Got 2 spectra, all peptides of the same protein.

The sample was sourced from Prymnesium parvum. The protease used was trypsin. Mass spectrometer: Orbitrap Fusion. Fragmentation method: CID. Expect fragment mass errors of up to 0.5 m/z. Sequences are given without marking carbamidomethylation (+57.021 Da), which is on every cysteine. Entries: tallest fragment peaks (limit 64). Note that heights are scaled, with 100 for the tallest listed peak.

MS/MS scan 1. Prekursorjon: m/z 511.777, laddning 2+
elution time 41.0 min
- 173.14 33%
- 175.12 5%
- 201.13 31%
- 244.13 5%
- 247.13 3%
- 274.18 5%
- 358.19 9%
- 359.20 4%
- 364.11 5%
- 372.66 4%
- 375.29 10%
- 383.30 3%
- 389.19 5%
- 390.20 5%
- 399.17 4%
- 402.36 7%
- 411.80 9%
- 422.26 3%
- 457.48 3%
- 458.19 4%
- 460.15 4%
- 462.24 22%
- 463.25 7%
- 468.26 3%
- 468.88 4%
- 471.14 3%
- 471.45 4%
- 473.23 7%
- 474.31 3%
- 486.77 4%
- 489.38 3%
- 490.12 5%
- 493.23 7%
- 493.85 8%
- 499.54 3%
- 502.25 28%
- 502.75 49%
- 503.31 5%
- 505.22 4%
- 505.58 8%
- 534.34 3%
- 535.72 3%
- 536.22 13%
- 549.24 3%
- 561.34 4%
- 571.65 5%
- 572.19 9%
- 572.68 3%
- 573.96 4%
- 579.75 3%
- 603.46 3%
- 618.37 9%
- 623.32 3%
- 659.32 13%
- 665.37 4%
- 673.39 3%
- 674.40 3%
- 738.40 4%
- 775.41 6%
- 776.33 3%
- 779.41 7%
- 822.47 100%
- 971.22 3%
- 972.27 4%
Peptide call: TVYSTLNPK
Conf.: high, 99%
Runners-up: -
Annotated peaks:
244.13 → y2
358.19 → y3
572.19 → y5
659.32 → y6
822.47 → y7
411.80 → y7++
201.13 → b2
364.11 → b3
665.37 → b6
779.41 → b7
534.34 → b5-H2O
173.14 → a2
502.75 → parent-H2O++

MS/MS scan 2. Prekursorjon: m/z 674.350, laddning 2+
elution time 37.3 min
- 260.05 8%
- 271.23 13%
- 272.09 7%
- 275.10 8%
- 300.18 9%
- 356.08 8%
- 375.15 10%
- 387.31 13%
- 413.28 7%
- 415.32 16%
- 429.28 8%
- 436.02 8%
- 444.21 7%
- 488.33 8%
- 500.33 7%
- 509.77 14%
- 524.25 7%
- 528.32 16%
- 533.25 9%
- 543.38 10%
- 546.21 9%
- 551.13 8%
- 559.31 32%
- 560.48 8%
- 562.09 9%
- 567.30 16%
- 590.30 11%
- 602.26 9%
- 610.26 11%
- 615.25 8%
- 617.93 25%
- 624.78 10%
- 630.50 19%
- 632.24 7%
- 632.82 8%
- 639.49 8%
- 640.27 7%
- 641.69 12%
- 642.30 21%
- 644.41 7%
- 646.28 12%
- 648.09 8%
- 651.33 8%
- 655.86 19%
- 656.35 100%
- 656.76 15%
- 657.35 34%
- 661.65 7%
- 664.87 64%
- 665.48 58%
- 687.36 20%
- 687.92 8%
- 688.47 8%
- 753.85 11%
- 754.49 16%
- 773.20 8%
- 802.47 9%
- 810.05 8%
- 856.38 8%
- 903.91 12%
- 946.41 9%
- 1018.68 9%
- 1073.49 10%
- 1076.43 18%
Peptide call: LSESEDGELIKK
Conf.: high, 99%
Runners-up: -
Annotated peaks:
275.10 → y2
630.50 → y5
687.36 → y6
802.47 → y7
1018.68 → y9
509.77 → y9++
617.93 → y11++
546.21 → b5
1073.49 → b10
528.32 → b5-H2O
664.87 → parent-H2O++

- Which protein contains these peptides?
  Uncharacterized protein (AB1Y20_001598, A0AB34K876).